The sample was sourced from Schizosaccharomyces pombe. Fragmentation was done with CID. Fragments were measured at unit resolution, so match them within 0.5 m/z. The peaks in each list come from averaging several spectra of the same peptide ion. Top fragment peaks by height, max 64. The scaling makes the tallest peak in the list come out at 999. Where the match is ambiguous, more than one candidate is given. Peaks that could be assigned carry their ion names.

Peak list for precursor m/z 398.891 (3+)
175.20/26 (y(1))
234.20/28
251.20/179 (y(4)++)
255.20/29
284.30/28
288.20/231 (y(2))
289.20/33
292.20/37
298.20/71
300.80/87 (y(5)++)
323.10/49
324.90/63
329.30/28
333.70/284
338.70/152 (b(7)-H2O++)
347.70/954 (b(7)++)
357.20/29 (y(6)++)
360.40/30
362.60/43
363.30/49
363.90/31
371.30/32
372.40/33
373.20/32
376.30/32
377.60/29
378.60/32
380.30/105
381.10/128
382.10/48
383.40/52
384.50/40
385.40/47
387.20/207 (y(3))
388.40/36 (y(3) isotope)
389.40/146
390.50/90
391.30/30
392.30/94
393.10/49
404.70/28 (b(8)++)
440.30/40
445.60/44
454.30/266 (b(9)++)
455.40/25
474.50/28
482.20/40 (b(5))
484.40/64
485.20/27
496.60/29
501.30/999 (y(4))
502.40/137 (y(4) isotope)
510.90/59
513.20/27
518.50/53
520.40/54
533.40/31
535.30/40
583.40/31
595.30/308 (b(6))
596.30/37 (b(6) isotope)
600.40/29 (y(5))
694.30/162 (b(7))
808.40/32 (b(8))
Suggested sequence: SHAGELVNVLR (prob. 99%)
Mods: none | Explained intensity: 62% | Residues whose order the peaks leave open: S1-E5